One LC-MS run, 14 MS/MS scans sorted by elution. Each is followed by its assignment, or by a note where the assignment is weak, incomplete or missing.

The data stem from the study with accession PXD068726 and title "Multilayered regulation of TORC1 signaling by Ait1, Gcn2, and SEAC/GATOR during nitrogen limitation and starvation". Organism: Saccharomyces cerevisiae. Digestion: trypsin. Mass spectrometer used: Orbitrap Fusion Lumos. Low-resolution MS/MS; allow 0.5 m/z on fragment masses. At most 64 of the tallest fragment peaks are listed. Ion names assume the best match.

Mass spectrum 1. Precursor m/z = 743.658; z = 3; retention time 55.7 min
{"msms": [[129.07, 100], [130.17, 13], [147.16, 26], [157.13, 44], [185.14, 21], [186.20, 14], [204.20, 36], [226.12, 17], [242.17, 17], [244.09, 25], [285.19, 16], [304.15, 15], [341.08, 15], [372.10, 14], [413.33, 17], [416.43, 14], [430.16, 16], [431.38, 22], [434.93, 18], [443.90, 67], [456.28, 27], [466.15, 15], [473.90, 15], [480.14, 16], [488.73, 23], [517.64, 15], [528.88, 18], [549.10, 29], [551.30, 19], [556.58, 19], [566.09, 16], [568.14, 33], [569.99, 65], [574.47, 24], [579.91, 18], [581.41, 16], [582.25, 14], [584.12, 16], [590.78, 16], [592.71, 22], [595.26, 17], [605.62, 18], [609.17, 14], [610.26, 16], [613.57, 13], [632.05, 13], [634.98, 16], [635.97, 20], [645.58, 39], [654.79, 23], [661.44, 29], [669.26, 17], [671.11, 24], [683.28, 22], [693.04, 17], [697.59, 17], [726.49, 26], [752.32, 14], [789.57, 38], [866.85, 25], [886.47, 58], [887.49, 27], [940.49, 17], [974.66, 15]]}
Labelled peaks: y1-18 129.07, y8^2 443.90, y8 886.47, a2 or b3^2 157.13, y7 789.57, y2 204.20, y6 661.44, y8+i 887.49, y1 147.16, y4 431.38, b2 185.14, y4-18 or a4 413.33, a3 or y3-18 285.19
Assignment: ALKQDS(+79.97)NDTSDSPQDDQVGK with an M+1 precursor
Certainty: long shot, 30%
Could also be: ALKQDSNDTSDS(+79.97)PQDDQVGK with an M+1 precursor (long shot, 30%); ALKQDSNDT(+79.97)SDSPQDDQVGK with an M+1 precursor (long shot, 15%); ALKQDSNDTS(+79.97)DSPQDDQVGK with an M+1 precursor (long shot, 15%)
The site of the modification is ambiguous.

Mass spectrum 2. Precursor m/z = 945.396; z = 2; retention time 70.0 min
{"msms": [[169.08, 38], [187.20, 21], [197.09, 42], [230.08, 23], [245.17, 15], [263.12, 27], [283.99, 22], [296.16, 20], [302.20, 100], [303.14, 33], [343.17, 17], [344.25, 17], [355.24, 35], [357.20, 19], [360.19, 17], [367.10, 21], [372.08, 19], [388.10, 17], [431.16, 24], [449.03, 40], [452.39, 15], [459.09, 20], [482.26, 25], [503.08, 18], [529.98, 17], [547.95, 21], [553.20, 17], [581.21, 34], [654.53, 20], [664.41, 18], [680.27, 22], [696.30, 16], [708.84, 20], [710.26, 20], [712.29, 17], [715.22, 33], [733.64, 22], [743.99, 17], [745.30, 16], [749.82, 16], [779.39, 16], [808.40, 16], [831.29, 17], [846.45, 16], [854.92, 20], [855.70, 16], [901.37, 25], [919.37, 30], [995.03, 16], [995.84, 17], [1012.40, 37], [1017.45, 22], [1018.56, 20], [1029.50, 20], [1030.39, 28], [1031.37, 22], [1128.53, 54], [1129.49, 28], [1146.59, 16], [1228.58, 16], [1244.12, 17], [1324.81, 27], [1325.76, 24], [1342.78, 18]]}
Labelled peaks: b3 302.20, b4 449.03, b2-18 169.08, y9-98 919.37, b4-18 431.16, y9 1017.45, b3-18 283.99, b2 187.20, y2-18 296.16, y13-98 1342.78, y7 831.29, y11-98 1146.59
Assignment: ADDM(+15.99)PVVQADNQTSSS(+79.97)K with an M+1 precursor
Certainty: toss-up, 40%
Could also be: ADDM(+15.99)PVVQADNQTSS(+79.97)SK with an M+1 precursor (long shot, 20%); ADDM(+15.99)PVVQADNQTS(+79.97)SSK with an M+1 precursor (long shot, 15%); ADDM(+15.99)PVVQADNQT(+79.97)SSSK with an M+1 precursor (long shot, 5%)
The site of the modification is ambiguous.

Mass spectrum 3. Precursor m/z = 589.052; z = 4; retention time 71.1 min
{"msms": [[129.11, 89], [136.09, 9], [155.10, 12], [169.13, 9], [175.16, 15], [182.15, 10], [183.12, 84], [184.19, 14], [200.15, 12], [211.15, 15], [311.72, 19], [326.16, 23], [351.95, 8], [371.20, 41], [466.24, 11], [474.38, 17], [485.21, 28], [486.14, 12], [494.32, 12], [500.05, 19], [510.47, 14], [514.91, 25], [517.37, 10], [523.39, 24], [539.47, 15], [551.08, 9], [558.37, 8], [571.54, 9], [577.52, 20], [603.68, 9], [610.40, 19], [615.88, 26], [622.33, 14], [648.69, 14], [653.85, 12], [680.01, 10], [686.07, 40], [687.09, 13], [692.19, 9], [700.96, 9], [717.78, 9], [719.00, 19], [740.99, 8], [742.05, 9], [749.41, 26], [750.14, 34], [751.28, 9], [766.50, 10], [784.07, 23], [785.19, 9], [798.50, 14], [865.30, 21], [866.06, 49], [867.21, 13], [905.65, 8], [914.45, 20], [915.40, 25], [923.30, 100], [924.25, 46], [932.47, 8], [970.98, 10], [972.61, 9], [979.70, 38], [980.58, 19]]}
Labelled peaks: y16-98^2 923.30, b2-17 183.12, b15^2 866.06, y3 371.20, y17^3 or y18-98^3 686.07, y17-98^2 979.70, y4 485.21, y13^2 749.41, y14-98^2 784.07, y15^2 914.45, y8^2 474.38, y1 175.16, y5 622.33, b2 200.15, y4+i 486.14, b2-18 182.15, y12^2 700.96, imm(Y) 136.09
Assignment: KAPIDYS(+79.97)PSRPLPNNHNPVR with an M+1 precursor
Certainty: likely, 80%
Could also be: KAPIDY(+79.97)SPSRPLPNNHNPVR with an M+1 precursor (long shot, 15%)
The site of the modification is ambiguous.

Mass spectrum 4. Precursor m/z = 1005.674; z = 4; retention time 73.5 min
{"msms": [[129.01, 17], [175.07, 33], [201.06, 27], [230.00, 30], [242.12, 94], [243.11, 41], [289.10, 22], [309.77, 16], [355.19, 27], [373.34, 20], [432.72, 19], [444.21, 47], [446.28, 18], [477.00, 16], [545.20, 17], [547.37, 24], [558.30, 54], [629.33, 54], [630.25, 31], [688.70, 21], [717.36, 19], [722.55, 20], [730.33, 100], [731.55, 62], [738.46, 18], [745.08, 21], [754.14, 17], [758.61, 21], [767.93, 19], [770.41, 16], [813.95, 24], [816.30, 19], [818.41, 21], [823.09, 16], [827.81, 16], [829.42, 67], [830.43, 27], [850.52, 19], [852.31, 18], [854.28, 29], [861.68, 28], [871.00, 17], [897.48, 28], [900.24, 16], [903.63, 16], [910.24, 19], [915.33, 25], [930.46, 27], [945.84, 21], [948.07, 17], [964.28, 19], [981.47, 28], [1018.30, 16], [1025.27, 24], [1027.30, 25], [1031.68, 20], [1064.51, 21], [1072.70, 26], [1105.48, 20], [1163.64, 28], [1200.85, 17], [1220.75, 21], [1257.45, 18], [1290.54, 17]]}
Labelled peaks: y7 730.33, b2 242.12, y8 829.42, y5 558.30, y6 629.33, y4 444.21, y1 175.07, y8+i 830.43, b3 355.19, y9 930.46, y27^3 964.28
Assignment: LQINDSDNDNDDNNNDNNKGDGNDDDNNTVTANPTAR with an M+1 precursor
Certainty: likely, 70%
Could also be: none close

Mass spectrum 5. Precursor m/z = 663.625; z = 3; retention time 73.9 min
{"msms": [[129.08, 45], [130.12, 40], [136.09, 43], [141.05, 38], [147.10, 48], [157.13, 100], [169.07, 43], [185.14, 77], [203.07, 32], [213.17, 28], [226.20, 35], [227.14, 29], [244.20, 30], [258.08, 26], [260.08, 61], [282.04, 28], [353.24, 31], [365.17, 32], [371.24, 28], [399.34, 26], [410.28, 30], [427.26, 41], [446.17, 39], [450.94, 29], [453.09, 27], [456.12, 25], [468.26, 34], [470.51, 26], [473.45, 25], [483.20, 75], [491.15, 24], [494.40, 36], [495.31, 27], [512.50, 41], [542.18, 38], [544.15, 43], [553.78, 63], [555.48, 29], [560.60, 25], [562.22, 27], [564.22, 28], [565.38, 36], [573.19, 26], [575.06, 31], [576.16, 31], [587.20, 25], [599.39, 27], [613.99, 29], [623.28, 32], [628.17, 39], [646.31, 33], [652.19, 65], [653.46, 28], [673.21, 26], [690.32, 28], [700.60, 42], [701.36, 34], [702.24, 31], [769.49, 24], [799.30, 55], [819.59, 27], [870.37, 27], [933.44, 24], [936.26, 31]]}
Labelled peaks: b4-98 483.20, b5 652.19, y2 260.08, b6 799.30, y1 147.10, a1 or y1-18 129.08, y4 446.17, y7^2 410.28, y6 690.32, b4-17 564.22, b7 870.37, y8 933.44
Assignment: RQS(+79.97)EAFAGQNEDEADLK with an M+1 precursor
Certainty: near certain, 99%
Could also be: none close
Modifications: phosphorylation on S3; Molecular formula: C78H123N24O35P

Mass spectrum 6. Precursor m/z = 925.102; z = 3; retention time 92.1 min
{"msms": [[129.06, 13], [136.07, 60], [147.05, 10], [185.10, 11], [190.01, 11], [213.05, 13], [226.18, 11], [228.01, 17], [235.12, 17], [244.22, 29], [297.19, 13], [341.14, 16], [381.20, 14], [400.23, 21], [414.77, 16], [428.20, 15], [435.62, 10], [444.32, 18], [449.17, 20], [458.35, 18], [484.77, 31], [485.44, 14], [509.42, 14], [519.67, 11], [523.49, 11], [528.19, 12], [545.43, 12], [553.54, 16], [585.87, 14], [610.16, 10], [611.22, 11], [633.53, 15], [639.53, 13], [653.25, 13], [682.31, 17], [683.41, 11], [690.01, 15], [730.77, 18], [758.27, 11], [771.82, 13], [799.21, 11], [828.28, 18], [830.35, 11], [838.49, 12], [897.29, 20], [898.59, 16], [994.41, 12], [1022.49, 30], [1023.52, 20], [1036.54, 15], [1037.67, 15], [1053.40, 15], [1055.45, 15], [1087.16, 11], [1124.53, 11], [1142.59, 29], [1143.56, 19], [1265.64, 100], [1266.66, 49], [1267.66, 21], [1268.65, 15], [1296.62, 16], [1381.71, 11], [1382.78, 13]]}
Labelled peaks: y11 1265.64, imm(Y) 136.07, y11+i 1266.66, b9-18^2 484.77, y2 244.22, b8-18 897.29, b8^2 458.35, b7 828.28, b4-98 444.32, b6-18 682.31, b2 228.01, b13-98 1296.62, b7^2 414.77, y12^2 690.01, y9 1053.40, y9-17 1036.54, y11^2 633.53, b10-18 1055.45, y4 509.42, y3 381.20, b12-18^2 653.25, b3-98 297.19, a1 or y1-18 129.06, y7 838.49, y2-18 226.18, b5-18 611.22, y1 147.05
Assignment: RAS(+79.97)FSAQSASSYALPDQSSLEQHPK with an M+1 precursor
Certainty: very likely, 95%
Could also be: none close
Modifications: phosphorylation on S3; Molecular formula: C115H179N34O44P

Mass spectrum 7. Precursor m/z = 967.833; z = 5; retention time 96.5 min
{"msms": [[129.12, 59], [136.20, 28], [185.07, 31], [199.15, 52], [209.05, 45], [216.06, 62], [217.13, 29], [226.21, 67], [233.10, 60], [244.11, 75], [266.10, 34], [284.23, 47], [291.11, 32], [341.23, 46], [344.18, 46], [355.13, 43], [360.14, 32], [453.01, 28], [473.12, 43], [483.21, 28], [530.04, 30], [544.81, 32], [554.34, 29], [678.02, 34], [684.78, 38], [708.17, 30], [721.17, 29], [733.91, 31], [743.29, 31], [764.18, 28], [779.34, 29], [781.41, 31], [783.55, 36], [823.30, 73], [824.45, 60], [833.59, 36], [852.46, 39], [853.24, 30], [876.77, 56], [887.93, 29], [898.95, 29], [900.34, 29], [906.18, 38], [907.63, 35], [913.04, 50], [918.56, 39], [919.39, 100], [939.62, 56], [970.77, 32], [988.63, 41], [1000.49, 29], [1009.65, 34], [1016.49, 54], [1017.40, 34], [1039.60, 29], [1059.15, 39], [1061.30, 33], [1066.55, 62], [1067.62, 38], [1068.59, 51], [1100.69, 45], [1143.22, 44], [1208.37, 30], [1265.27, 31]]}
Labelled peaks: b2 244.11, y9 1066.55, a2 216.06, y1-18 129.12, y2 284.23, b3 341.23, y3 355.13, y9+i 1067.62, imm(Y) 136.20
Assignment: NEPYTETEEAEENEKTEPKPEFT(+79.97)PETEHNEEPQMELLAHK with an M+1 precursor
Certainty: toss-up, 45%
Could also be: NEPYTETEEAEENEKT(+79.97)EPKPEFTPETEHNEEPQMELLAHK with an M+1 precursor (long shot, 15%); NEPYTET(+79.97)EEAEENEKTEPKPEFTPETEHNEEPQMELLAHK with an M+1 precursor (long shot, 10%); NEPYT(+79.97)ETEEAEENEKTEPKPEFTPETEHNEEPQMELLAHK with an M+1 precursor (long shot, 5%)
The site of the modification is ambiguous.

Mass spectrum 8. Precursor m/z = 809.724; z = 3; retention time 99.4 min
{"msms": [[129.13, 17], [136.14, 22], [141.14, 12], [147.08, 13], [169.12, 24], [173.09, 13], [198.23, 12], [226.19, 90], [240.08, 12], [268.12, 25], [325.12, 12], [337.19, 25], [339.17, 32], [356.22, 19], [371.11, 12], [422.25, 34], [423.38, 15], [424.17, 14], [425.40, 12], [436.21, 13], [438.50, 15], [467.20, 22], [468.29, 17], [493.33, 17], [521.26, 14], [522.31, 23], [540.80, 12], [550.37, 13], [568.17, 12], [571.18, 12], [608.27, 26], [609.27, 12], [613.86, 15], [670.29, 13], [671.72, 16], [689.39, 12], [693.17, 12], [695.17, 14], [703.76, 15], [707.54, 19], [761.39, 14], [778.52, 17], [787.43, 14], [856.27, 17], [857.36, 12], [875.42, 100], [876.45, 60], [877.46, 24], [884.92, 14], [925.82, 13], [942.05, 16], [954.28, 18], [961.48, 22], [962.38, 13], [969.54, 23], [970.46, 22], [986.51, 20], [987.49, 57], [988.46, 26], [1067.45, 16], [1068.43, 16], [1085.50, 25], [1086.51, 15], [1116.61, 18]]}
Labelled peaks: y9 875.42, y9+i 876.45, b9-98 987.49, y4 422.25, b9-98+i 988.46, y6 608.27, b9 1085.50, y10-17 986.51, y7 707.54, b8-18 or b18-98^2 954.28, y11 1116.61, y1-18 129.13, y8 778.52, y13^2 671.72, b9-18 1067.45, b9+i 1086.51, y9^2 438.50, y8-17 761.39, y5 521.26, y1 147.08, b2-18 240.08, b5-98 571.18, y6+i 609.27, y7-18 689.39
Assignment: KEES(+79.97)DSESLPQLQPAVSVSSTK with an M+1 precursor
Certainty: toss-up, 50%
Could also be: KEESDS(+79.97)ESLPQLQPAVSVSSTK with an M+1 precursor (toss-up, 40%); KEESDSES(+79.97)LPQLQPAVSVSSTK with an M+1 precursor (long shot, 10%)
The site of the modification is ambiguous.

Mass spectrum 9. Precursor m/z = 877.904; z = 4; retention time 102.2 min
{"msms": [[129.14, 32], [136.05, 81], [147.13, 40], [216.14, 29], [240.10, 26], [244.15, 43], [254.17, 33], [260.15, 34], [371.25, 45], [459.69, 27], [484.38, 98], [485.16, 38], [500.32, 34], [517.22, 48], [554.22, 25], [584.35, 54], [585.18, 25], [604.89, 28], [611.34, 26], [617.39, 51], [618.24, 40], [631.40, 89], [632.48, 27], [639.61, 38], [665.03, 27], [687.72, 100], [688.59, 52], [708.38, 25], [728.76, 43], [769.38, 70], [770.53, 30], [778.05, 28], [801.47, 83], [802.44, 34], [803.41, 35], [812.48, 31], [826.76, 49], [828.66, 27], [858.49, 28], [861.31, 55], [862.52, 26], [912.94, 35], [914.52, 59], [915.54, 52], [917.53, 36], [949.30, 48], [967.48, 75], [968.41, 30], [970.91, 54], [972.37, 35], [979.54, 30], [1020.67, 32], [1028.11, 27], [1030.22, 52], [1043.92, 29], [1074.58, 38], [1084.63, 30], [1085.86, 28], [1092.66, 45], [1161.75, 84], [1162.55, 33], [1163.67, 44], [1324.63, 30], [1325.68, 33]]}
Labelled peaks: y6 or b12^2 687.72, b9-98^2 484.38, b11^2 631.40, y10 1161.75, y7 801.47, imm(Y) 136.05, b9-98 967.48, y8 914.52, b16^2 970.91, b5 584.35, b14^2 826.76, y4 517.22, b18^2 1092.66, b11-98 1163.67, y1 147.13, y9 1074.58, y2 260.15, y7+i 802.44, b2 254.17, a1 or y1-18 129.14, y11 1324.63, b9-98+i 968.41, b18-98^2 1043.92, b15^3 604.89, b17^2 1028.11, b5+i 585.18
Assignment: RPSQDGRST(+79.97)PVLYNC(+57.02)ENEYSC(+57.02)INGIQELK with an M+1 precursor
Certainty: toss-up, 45%
Could also be: RPSQDGRS(+79.97)TPVLYNC(+57.02)ENEYSC(+57.02)INGIQELK with an M+1 precursor (long shot, 20%); RPSQDGRS(+79.97)TPVLYN(+0.98)C(+57.02)ENEYSC(+57.02)INGIQELK (long shot, 15%); RPSQDGRS(+79.97)TPVLYNC(+57.02)EN(+0.98)EYSC(+57.02)INGIQELK (long shot, 5%)

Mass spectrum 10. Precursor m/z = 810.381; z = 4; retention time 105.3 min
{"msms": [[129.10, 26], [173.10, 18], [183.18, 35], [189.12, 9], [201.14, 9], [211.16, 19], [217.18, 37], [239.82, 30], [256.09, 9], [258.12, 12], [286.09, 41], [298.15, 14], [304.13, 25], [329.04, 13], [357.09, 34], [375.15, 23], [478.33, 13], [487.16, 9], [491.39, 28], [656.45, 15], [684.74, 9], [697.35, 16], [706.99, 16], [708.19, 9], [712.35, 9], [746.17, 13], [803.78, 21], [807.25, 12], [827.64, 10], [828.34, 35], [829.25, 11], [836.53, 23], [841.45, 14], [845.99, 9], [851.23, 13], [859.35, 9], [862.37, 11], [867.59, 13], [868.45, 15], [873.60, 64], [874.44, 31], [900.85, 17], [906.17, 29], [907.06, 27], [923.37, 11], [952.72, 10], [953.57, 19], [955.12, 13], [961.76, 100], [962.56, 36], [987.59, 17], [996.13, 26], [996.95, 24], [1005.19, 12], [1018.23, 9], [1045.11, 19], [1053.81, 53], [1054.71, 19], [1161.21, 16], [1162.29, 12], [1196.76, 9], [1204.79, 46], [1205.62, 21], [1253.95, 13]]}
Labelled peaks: y17^2 961.76, y24-98^3 or y23^3 873.60, y19-98^2 1053.81, y22-98^2 1204.79, b3-18 286.09, b2 217.18, y14^2 828.34, b4-18 357.09, y3^2 239.82, y8^2 491.39, y18-98^2 996.13, b3 304.13, b4 375.15, y18^2 1045.11, y21-98^2 1161.21, y11^2 656.45, y7 868.45, y3 478.33, y22^2 1253.95, b18-18^2 or y25^3 955.12, y21^3 807.25, a2 189.12
Assignment: TDSAFPLSSKDS(+79.97)PGINQTTNDITSSDRFR with an M+1 precursor
Certainty: very likely, 95%
Could also be: none close
Modifications: phosphorylation on S12; Molecular formula: C132H210N39O54P

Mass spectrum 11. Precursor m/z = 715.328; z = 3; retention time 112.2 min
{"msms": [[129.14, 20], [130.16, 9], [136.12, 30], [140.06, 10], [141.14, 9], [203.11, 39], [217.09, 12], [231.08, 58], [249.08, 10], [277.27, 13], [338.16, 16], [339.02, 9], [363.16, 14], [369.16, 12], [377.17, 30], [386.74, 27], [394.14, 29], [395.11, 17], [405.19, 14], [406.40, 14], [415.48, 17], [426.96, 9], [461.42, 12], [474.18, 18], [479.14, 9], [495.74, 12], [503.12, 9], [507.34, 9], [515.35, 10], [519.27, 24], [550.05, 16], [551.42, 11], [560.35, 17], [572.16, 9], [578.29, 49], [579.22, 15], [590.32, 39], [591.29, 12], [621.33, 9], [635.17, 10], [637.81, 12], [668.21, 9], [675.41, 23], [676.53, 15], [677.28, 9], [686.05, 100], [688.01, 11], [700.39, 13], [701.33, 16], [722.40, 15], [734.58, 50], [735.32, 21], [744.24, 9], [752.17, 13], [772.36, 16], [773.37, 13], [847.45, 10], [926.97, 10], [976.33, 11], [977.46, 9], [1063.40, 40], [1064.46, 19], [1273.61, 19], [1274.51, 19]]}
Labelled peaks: y13-98^2 or y12^2 686.05, b2 231.08, y14-98^2 or y13^2 734.58, b5 578.29, y10-98 1063.40, y6-98 590.32, a2 203.11, imm(Y) 136.12, b3 394.14, y5-98 519.27, b6 675.41, y1-18 129.14, y12-98 1273.61, y10-98+i 1064.46, b5-18 560.35, b7 772.36, b5+i 579.22, y3 363.16, y11^2 637.81, y6-98+i 591.29, y8-98 847.45, b4 507.34
Assignment: TEYLAPPPLSEEQASS(+79.97)TDK with an M+1 precursor
Certainty: likely, 80%
Could also be: TEYLAPPPLSEEQAS(+79.97)STDK with an M+1 precursor (long shot, 15%)
The site of the modification is ambiguous.

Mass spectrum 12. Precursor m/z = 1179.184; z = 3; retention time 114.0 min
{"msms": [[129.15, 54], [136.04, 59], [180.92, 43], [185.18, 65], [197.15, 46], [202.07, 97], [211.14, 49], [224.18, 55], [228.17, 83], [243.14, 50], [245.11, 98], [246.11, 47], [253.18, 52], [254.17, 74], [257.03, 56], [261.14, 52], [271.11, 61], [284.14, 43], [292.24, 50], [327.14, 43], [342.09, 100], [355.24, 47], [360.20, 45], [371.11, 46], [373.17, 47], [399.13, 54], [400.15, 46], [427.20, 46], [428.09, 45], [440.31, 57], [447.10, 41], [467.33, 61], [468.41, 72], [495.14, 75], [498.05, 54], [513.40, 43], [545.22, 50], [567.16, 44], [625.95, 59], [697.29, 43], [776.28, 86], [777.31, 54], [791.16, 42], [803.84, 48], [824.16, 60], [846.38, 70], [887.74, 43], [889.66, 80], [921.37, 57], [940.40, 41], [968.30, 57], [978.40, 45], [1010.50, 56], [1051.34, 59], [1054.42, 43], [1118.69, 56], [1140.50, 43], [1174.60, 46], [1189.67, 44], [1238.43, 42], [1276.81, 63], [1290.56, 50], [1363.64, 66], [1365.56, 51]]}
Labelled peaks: b2 202.07, y6 776.28, y7 889.66, y13 1363.64, y12 1276.81, imm(Y) 136.04, y10 1118.69, y1-18 129.15, y6+i 777.31, a3 261.14, y2-18 292.24, b4 360.20, y11 1189.67, b5 447.10
Assignment: NSSASTIAAANVDS(+79.97)DDDETNLSSAGGDITHDIYK with an M+1 precursor
Certainty: toss-up, 55%
Could also be: NSSAST(+79.97)IAAANVDSDDDETNLSSAGGDITHDIYK with an M+1 precursor (long shot, 15%); NSS(+79.97)ASTIAAANVDSDDDETNLSSAGGDITHDIYK with an M+1 precursor (long shot, 5%); NSSAS(+79.97)TIAAANVDSDDDETNLSSAGGDITHDIYK with an M+1 precursor (long shot, 5%)
The site of the modification is ambiguous.

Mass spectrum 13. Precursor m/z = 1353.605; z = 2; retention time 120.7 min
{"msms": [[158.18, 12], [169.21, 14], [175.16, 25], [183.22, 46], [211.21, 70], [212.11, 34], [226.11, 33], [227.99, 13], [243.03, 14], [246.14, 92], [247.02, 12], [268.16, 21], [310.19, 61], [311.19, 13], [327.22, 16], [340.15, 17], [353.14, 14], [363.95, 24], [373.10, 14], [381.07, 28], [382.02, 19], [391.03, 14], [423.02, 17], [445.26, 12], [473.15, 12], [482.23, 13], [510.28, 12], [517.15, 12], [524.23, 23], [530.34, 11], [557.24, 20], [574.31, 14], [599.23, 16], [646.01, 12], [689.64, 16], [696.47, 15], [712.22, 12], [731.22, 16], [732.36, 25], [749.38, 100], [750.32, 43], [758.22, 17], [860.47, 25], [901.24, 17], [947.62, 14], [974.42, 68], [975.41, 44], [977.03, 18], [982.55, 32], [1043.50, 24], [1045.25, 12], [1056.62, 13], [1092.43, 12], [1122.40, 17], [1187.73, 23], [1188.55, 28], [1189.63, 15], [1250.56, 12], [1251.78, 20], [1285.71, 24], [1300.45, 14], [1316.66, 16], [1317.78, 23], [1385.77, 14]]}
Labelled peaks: y6 749.38, y2 246.14, y8 974.42, y8+i 975.41, y6+i 750.32, y1 175.16, y7-17 860.47, y6-17 or y13-98^2 732.36, y9-98 1043.50, y4 524.23, b3 268.16, y12-98 1316.66, y1-17 158.18
Assignment: VAPLVYEEENFEGSS(+79.97)PQPQYDAR with an M+1 precursor
Certainty: very likely, 90%
Could also be: VAPLVYEEENFEGS(+79.97)SPQPQYDAR with an M+1 precursor (long shot, 5%)
The site of the modification is ambiguous.
Modifications: phosphorylation on S15; Molecular formula: C116H170N29O44P

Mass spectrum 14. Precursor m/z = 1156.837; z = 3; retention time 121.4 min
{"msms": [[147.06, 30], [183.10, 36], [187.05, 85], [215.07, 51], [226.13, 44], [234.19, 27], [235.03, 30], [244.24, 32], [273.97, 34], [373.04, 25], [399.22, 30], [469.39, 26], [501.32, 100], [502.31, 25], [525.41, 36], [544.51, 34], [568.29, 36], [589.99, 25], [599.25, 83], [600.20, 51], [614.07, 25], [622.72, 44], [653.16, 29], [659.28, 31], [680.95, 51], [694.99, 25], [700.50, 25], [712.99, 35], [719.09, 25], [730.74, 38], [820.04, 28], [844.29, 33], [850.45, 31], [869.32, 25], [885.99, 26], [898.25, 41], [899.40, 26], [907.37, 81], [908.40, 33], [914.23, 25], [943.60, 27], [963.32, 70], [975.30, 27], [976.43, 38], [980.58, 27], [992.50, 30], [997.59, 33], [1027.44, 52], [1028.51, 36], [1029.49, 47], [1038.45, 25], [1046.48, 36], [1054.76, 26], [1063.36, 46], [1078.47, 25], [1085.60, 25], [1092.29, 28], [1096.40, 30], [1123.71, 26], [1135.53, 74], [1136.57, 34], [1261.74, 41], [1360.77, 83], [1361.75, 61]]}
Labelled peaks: y4 501.32, y16^3 599.25, y12 1360.77, y10 1135.53, y12+i 1361.75, y19^2 1063.36, y16^2 898.25, y10+i 1136.57, y7 850.45, y8^2 469.39, b19^2 or y19-18^2 1054.76, b16-18^2 885.99, y9 1038.45, a8 869.32, y4+i 502.31
Assignment: FGAS(+79.97)EASS(+79.97)PYGQSMLDM(+15.99)TAPQPTSHIVPTQR with an M+1 precursor
Certainty: long shot, 20%
Could also be: FGASEASS(+79.97)PY(+79.97)GQSMLDM(+15.99)TAPQPTSHIVPTQR with an M+1 precursor (long shot, 20%); FGASEAS(+79.97)S(+79.97)PYGQSMLDM(+15.99)TAPQPTSHIVPTQR with an M+1 precursor (long shot, 15%); FGAS(+79.97)EASSPY(+79.97)GQSMLDM(+15.99)TAPQPTSHIVPTQR with an M+1 precursor (long shot, 5%)
The site of the modification is ambiguous.